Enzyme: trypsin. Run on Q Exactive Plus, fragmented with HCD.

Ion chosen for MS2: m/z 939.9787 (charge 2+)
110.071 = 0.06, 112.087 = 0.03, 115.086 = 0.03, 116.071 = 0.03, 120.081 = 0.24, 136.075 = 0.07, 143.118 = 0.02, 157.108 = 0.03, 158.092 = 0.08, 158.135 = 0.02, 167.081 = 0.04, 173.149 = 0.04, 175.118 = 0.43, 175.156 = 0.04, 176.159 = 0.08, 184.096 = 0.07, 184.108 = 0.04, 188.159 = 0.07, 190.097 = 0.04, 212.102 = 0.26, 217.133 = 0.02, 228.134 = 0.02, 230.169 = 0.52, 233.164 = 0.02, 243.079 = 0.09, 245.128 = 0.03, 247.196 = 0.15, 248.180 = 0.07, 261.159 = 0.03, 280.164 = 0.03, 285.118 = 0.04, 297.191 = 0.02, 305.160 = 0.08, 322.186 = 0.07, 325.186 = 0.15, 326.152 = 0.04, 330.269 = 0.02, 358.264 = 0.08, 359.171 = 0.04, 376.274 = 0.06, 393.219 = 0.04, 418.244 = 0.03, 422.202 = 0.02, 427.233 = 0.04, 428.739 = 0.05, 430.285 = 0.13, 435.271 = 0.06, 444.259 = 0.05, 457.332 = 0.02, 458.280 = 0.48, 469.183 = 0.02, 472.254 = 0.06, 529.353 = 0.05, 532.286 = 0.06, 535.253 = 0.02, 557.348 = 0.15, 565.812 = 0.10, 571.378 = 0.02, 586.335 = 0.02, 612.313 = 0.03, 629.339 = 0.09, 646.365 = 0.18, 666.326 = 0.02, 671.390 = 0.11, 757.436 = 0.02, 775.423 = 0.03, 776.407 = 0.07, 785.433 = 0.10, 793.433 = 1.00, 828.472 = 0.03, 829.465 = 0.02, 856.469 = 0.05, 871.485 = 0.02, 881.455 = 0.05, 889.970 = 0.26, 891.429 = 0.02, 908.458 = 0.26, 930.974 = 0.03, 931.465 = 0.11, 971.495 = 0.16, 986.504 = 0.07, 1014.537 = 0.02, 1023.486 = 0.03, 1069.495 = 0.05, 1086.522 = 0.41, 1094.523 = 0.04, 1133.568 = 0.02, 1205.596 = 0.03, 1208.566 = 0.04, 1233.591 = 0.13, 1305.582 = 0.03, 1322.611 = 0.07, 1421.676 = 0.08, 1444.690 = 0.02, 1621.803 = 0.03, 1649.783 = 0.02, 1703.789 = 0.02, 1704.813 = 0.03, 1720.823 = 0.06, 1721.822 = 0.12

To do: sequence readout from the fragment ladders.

The neutral mass calculated from the precursor m/z 939.9787 and charge 2+ is 1877.943 Da.

y series, read from the C-terminus, beginning at water plus a proton (19.018):
y1 175.118: +156.100 = R
y2 322.186: +147.068 = F
y3 435.271: +113.085 = L/I
y5 646.365: +211.094 = a gap that fits N + P (order open)
y6 793.433: +147.068 = F
y7 908.458: +115.025 = D
y8 1023.486: +115.028 = D
y9 1094.523: +71.037 = A
y10 1208.566: +114.043 = N
y11 1322.611: +114.045 = N
y12 1421.676: +99.065 = V
Remaining mass between the last y ion and MH+: 457.27 = a gap that fits D + L/I, or E + V, or M + P, after taking off the terminal +229.16 (order open)

We read the b series from the N-terminus, starting from a proton (1.007):
b(n) 458.280: +457.273 = a gap that fits D + L/I, or E + V, or M + P, after taking off the terminal +229.16 (order open)
b(n) 557.348: +99.068 = V
b(n) 671.390: +114.042 = N
b(n) 785.433: +114.043 = N
b(n) 856.469: +71.036 = A
b(n) 971.495: +115.026 = D
b(n) 1086.522: +115.027 = D
b(n) 1233.591: +147.069 = F
b(n) 1444.690: +211.099 = a gap that fits N + P (order open)
Delta (MH+ - H2O - last b): 416.25 = an open gap

What the steps support is [457.273]VNNADDF[211.099]LFR; they leave the rest open. L stands for leucine or isoleucine, which have the same mass.

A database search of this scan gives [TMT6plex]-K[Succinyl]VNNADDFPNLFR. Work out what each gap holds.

457.273 = [TMT6plex]-K[Succinyl] (calculated 457.274)
211.099 = PN (calculated 211.096)
Whole peptide: calculated 1877.947 Da, measured 1877.943.

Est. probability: 90%
Peak assignments:
| m/z | ion |
|---|---|
| 112.09 | R-NH3 immonium |
| 120.08 | F immonium |
| 157.11 | y1-H2O |
| 158.09 | y1-NH3 |
| 175.12 | y1 |
| 184.11 | int(PN-CO) |
| 212.10 | int(PN) |
| 217.13 | int(FP-CO) |
| 228.13 | int(NL) |
| 230.17 | cleaved tag |
| 233.16 | int(LF-CO) |
| 245.13 | int(FP) |
| 261.16 | int(LF) |
| 305.16 | y2-NH3 |
| 322.19 | y2 |
| 325.19 | int(PNL) |
| 359.17 | int(FPN) |
| 418.24 | y3-NH3 |
| 430.29 | a1 |
| 435.27 | y3 |
| 458.28 | b1 |
| 472.25 | int(FPNL) |
| 529.35 | a2 |
| 532.29 | y4-NH3 |
| 535.25 | b7-NH3²⁺ |
| 557.35 | b2 |
| 629.34 | y5-NH3 |
| 646.37 | y5 |
| 671.39 | b3 |
| 757.44 | a4 |
| 776.41 | y6-NH3 |
| 785.43 | b4 |
| 793.43 | y6 |
| 828.47 | a5 |
| 856.47 | b5 |
| 891.43 | y7-NH3 |
| 908.46 | y7 |
| 930.97 | precursor-H2O²⁺ |
| 931.47 | precursor-NH3²⁺ |
| 971.50 | b6 |
| 1023.49 | y8 |
| 1069.50 | b7-NH3 |
| 1086.52 | b7 |
| 1094.52 | y9 |
| 1205.60 | a8 |
| 1208.57 | y10 |
| 1233.59 | b8 |
| 1305.58 | y11-NH3 |
| 1322.61 | y11 |
| 1421.68 | y12 |
| 1444.69 | b10 |